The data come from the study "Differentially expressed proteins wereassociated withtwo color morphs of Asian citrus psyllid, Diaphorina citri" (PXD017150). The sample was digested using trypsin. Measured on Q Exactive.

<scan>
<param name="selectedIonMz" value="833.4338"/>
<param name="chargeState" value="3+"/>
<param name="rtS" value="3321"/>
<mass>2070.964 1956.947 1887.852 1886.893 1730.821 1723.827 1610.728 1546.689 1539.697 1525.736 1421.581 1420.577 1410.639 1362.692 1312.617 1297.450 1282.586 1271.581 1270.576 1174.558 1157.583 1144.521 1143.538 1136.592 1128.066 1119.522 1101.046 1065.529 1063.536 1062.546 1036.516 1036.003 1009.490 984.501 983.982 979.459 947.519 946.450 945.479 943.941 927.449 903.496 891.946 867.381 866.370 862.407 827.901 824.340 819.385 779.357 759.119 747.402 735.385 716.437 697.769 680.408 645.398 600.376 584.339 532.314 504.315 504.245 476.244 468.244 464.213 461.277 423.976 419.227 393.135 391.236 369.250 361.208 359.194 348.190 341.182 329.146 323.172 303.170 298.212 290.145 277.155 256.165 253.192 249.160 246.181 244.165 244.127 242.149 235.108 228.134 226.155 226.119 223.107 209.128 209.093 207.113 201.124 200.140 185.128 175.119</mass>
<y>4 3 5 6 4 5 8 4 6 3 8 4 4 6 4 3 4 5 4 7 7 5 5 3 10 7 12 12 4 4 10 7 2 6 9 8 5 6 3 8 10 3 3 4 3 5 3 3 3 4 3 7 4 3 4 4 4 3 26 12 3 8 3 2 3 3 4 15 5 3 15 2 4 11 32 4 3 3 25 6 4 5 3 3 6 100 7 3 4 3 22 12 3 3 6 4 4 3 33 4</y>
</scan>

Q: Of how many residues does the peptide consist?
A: Peptide length = 22 residues.

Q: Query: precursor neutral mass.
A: Neutral mass: 2497.280 Da; formula: (m/z − 1.00728) × 3.

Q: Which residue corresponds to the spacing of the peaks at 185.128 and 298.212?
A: The observed gap, 113.084, agrees with the residue mass of leucine or isoleucine (L/I), 113.084.

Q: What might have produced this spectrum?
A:
1) AIIAYLAEQYGKDDSLYPKDPK, 99%

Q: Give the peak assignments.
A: 244.165 [y2+]; 185.128 [b2+]; 341.182 [y3-H2O+]; 584.339 [y5+]; 298.212 [b3+]; 226.155 [y2-H2O+]; 369.250 [b4+]; 419.227 [int. AYLA]; 532.314 [b5+]; 1101.046 [y19++]; 1065.529 [y18++]; 348.190 [int. IAY]; 927.449 [y16++]; 1128.066 [b20++]; 983.982 [y17++]; 504.245 [int. YPKD]; 1157.583 [y20++]; 244.127 [int. KD]; 747.402 [y6+]; 1362.692 [y12+]; 947.519 [y8+]; 329.146 [int. AEQ]; 277.155 [int. YL]; 645.398 [b6+]; 207.113 [int. AY-CO]; 201.124 [int. SL]; 235.108 [int. AY]; 1062.546 [y9+]; 359.194 [y3+]; 249.160 [int. YL-CO]; 1525.736 [y13+]; 716.437 [b7+]; 1136.592 [b10+]; 504.315 [a5+]; 461.277 [int. IIAY]; 464.213 [int. YGKD]

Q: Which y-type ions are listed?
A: y2, y3, y5, y6, y8, y9, y12, y13, y16, y17, y18, y19 and y20.